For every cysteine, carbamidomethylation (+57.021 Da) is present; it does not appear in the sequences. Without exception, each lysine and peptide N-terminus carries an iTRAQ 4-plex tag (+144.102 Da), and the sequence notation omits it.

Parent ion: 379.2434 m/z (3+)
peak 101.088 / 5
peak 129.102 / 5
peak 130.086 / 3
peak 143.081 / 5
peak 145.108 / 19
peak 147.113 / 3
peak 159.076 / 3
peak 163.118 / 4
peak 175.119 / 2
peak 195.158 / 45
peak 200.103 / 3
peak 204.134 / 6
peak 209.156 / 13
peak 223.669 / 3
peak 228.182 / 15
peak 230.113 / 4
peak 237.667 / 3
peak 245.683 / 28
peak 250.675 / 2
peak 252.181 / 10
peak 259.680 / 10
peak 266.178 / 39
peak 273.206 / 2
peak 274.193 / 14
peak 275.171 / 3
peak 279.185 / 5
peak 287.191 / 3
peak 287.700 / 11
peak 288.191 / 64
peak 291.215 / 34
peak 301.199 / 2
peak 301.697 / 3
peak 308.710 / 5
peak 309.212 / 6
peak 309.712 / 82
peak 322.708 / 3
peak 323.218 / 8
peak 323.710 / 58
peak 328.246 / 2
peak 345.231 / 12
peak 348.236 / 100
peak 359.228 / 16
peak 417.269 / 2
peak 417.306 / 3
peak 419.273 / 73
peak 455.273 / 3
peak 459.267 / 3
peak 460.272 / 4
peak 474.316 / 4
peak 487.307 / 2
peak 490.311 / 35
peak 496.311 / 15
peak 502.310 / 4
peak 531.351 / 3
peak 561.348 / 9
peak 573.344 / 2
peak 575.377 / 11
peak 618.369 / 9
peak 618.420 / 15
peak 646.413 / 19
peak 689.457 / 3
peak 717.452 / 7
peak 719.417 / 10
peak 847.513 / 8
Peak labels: 291.215 y1, 348.236 y2, 419.273 y3, 490.311 y4, 561.348 y5, 618.369 y6, 719.417 y7, 417.306 b1, 209.156 b1 2+, 259.680 b2 2+, 575.377 b3, 288.191 b3 2+, 646.413 b4, 323.710 b4 2+, 717.452 b5, 359.228 b5 2+, 273.206 y1-H2O, 250.675 b2-H2O 2+, 279.185 b3-H2O 2+, 618.420 a4, 689.457 a5, 143.081 AA internal, 159.076 TG internal, 200.103 GAA internal, 230.113 TGA internal, 145.108 tag ion
Call: KTGAAAGK [almost certain]
Chemical formula: C41[13C]9H90N13[15N]3O13 | Mass error: -0.2 ppm | Explained intensity: 59% | Cleavages seen: 7 of 7 | Protein's organism: Mus musculus | Order taken from the database: none

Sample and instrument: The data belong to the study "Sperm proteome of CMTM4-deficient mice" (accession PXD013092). Organism: Mus musculus. The sample: material: sperm; itraq mix: Cmtm4 knockout and wild type. The proteins were cleaved with trypsin. Instrument used: Q Exactive.